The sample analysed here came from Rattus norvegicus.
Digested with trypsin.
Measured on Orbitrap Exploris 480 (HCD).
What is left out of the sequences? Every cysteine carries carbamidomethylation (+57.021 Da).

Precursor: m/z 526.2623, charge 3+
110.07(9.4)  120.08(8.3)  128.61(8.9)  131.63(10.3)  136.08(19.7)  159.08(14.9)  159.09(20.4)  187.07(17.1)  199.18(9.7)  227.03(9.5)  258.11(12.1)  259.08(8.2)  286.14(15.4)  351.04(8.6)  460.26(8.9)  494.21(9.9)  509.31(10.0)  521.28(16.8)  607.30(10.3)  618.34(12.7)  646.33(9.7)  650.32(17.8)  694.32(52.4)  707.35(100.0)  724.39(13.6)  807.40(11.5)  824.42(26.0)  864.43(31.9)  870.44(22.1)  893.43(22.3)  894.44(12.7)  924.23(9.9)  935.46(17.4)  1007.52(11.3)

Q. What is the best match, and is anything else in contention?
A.
* ADVVGEAAGISINHSH (confidence 99%)

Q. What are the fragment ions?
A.
694.32: y6+
864.43: y8+
935.46: y9+
187.07: b2+
286.14: b3+
159.08: a2+
258.11: internal GEA
807.40: y7+
607.30: y5+
494.21: y4+
646.33: y13++
110.07: Imm-H

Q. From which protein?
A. BTB/POZ domain-containing protein 17 (Btbd17, A6HKJ0), residues 61 to 76.